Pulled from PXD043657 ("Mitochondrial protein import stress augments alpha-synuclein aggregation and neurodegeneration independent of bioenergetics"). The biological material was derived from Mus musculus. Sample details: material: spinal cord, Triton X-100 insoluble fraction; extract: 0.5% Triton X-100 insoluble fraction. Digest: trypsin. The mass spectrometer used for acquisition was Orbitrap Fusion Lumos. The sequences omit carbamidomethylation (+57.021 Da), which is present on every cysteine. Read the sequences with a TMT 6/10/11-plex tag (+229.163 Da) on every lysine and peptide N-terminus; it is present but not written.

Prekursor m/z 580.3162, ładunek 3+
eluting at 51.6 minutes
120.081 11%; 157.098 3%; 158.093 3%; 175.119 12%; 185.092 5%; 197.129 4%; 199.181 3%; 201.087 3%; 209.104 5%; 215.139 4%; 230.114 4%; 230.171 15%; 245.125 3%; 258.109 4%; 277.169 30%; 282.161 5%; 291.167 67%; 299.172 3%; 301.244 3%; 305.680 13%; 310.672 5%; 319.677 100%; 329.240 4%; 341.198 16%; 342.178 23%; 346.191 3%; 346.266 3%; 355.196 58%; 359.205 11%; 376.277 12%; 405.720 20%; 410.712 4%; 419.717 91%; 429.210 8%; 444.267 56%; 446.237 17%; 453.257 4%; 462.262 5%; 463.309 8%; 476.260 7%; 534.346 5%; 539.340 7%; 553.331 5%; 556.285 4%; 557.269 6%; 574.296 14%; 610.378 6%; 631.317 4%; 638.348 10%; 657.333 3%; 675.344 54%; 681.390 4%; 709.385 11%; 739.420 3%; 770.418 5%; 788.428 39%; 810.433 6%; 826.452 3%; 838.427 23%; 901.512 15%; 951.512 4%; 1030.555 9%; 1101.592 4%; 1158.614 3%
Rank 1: VDHGAEIITQSPSR, 0.99
Mods: only the fixed ones | Formula: C71[13C]4H124N21[15N]O25 | Bond coverage: 12 of 13 | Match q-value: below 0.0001 | Source protein: Microtubule-associated protein 2 (Map2, P20357) | Location: 1773-1786 | Organism: Mus musculus | Measured neutral mass: 1737.927 Da
Annotation: int SP-CO 157.098, y1-NH3 158.093, y1 175.119, int SP 185.092, int IT-H2O 197.129, int AE 201.087, int IT 215.139, int TQ 230.114, tag ion 230.171, y2-NH3 245.125, int GAE 258.109, b3-H2O^2 282.161, b3^2 291.167, a1 301.244, b4-H2O^2 310.672, b4^2 319.677, b1 329.240, y3-NH3 342.178, b5-H2O^2 346.191, b5^2 355.196, y3 359.205, b6-H2O^2 410.712, b6^2 419.717, y4-NH3 429.210, b2 444.267, y4 446.237, b7^2 476.260, a3 553.331, y5-H2O 556.285, y5-NH3 557.269, y5 574.296, b4 638.348, y6-H2O 657.333, y6 675.344, a5 681.390, b5 709.385, y7-H2O 770.418, y7 788.428, a6 810.433, b6 838.427, y8 901.512, b7 951.512, y9 1030.555, y10 1101.592, y11 1158.614